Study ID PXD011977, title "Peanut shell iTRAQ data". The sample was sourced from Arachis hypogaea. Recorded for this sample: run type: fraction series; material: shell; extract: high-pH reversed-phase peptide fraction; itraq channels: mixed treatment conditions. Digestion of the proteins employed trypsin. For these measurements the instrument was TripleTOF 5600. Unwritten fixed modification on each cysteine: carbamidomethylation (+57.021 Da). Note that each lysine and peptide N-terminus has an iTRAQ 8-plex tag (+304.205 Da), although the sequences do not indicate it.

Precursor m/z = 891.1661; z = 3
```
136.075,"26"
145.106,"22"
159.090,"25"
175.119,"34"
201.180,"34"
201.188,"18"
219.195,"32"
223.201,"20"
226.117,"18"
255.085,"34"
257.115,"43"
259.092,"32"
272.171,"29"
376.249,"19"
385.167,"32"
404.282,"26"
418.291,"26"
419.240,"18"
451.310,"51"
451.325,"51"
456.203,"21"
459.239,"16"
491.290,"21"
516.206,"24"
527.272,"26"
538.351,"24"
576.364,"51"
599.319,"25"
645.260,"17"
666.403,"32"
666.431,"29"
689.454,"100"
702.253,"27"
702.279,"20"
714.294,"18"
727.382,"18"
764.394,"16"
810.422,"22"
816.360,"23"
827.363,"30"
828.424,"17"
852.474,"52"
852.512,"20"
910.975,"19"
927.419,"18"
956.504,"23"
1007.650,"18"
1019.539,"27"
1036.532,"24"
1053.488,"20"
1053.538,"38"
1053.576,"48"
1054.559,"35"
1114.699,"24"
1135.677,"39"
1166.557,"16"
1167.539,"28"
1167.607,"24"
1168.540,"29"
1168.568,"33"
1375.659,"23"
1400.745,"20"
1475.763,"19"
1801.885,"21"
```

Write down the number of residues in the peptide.
Length: 21 residues.

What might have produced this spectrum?
1. SAILPLSQYLLDPQTQAQQPR - confident

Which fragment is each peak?
b4 689.45; b3 576.36; y9 1053.54; y1 175.12; y10 1168.57; y2 272.17; imm. Y 136.08; y9++ 527.27; y5 599.32; b8 1114.70; y9-NH3 1036.53; y8 956.50; y7-H2O 810.42; y6 727.38; y7 828.42

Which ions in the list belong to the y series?
y1, y2, y5, y6, y7, y8, y9 and y10.

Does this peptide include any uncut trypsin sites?
No site was missed.

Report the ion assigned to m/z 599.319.
Assignment for m/z 599.319: y5, i.e. the last 5 residues (AQQPR), charge 1+.